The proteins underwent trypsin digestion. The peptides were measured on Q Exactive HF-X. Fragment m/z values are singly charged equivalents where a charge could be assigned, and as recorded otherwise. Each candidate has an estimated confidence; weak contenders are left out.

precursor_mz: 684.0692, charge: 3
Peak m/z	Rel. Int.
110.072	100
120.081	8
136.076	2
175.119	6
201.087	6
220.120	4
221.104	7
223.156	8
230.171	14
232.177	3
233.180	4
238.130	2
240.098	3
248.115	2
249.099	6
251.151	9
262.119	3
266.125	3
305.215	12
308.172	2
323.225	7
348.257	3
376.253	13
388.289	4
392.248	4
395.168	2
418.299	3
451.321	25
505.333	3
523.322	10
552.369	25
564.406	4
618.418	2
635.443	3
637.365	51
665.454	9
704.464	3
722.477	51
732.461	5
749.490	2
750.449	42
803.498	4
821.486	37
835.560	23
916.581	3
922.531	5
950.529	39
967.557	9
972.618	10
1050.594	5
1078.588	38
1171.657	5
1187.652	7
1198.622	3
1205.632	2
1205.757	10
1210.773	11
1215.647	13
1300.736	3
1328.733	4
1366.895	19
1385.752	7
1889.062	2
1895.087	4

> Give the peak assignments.
mz,ion
451.321,y_1
552.369,y_2
665.454,y_3
722.477,y_4
835.560,y_5
972.618,y_6
376.253,b_1
523.322,b_2
637.365,b_3
750.449,b_4
821.486,b_5
950.529,b_6
1078.588,b_7
1215.647,b_8
1328.733,b_9
1385.752,b_10
704.464,y_4-H2O
1198.622,b_8-NH3
348.257,a_1
922.531,a_6
1050.594,a_7
1187.652,a_8
1300.736,a_9
201.087,int. AE
223.156,int. HL-CO
238.130,int. QH-CO
251.151,int. HL
262.119,int. FN
266.125,int. QH
308.172,int. HLG
395.168,int. EQH
110.072,imm. H
120.081,imm. F
305.215,intact tag

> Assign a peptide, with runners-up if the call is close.
- (tmtpro)-AFNLAEQHLGLTK(tmtpro) | very strong, 99%

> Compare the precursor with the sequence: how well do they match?
The theoretical m/z is 684.0695, which gives an error of -0.5 ppm.

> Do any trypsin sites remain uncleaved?
No, none.

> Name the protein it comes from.
Spectrin beta chain, non-erythrocytic 1 (SPTBN1, Q01082), residues 237 to 249.

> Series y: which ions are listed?
y1, y2, y3, y4, y5 and y6.